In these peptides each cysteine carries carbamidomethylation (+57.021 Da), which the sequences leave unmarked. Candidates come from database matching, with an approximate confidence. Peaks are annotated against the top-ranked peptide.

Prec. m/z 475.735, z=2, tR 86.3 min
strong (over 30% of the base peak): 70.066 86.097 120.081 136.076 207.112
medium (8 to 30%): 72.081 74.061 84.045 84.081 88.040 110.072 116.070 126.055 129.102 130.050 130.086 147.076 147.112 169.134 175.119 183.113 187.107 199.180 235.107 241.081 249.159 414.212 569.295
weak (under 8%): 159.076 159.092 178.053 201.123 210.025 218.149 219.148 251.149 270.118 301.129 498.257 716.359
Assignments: y_1 at 175.119, y_3 at 498.257, y_4 at 569.295, y_5 at 716.359, b_2 at 235.107, a_2 at 207.112, imm(H) at 110.072, imm(F) at 120.081, imm(W) at 159.092
Putative peptide: SFFAWHR (55%)
Measured neutral mass: 949.455 Da

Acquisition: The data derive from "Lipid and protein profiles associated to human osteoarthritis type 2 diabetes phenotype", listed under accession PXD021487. Organism(s): Homo sapiens. Experimental condition: material: cartilage tissue; clinical group: osteoarthritis; extract: tryptic peptide digest. Peptides were produced with trypsin as the protease. Precursors were fragmented using HCD; instrument: Q Exactive.